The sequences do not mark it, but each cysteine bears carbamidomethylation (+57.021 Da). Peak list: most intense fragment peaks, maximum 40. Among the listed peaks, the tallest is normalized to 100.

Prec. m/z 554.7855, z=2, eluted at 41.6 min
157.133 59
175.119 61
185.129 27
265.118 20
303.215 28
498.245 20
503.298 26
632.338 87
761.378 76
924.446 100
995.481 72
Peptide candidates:
- LAYEEAEKR (secure, 99%)
Chemical formula: C48H77N13O17 | Calculated monoisotopic mass: 1107.5560 Da | Mass error: +0.4 ppm | Share of listed intensity explained: 96% | Backbone bonds with an ion: 7 of 8 | Precursor neutral mass: 1107.556 Da
Peak identities:
924.446	y7
632.338	y5
761.378	y6
995.481	y8
175.119	y1
157.133	a2
303.215	y2
185.129	b2
503.298	y4
498.245	y8++

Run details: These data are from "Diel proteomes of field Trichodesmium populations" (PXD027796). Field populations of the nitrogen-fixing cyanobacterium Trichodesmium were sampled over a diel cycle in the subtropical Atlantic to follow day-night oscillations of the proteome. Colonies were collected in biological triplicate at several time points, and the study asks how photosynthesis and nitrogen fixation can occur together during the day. Digestion protease: trypsin. Instrument of acquisition: Q Exactive HF.